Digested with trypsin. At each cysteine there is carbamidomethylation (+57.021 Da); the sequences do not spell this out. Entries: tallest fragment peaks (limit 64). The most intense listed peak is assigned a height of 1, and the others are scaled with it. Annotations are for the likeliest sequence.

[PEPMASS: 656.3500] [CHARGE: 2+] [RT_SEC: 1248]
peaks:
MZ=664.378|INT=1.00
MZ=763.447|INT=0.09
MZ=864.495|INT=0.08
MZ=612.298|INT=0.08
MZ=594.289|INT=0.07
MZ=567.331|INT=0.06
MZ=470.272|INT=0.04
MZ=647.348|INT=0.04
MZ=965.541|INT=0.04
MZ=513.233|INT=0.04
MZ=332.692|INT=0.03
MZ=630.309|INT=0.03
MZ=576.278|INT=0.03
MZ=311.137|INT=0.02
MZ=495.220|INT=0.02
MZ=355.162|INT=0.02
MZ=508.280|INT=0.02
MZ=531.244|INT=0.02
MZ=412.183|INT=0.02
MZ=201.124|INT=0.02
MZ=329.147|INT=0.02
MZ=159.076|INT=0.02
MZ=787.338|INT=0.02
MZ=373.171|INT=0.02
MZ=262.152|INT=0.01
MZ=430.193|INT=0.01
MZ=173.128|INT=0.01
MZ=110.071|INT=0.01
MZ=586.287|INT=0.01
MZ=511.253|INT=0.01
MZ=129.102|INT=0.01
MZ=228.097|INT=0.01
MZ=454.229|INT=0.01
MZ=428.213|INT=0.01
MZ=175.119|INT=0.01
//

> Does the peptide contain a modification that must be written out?
No, none.

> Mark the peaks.
y1 +R (175.119) | y4 +PPT (470.272) | y5 +P (567.331) | y6 +P (664.378) | y6++ (332.692) | y7 +V (763.447) | y8 +T (864.495) | y9 +T (965.541) | b2 +GT (159.076) | b3-H2O (228.097) | b4-H2O (329.147) | b5-H2O (430.193) | b6-H2O (531.244) | b7-H2O (630.309) | p-H2O++ (647.348) | internal TV-CO (173.128) | internal TV (201.124)

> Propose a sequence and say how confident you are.
GTSTTTVPPPPTR
Confidence: 0.99
Competing matches: none

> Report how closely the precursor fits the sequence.
The m/z calculates to 656.3488, so the error is +1.8 ppm.

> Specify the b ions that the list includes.
b2.

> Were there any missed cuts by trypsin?
None were missed.

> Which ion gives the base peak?
At m/z 664.378 the ion is y6, which denotes the last 6 residues (PPPPTR), charge 1+.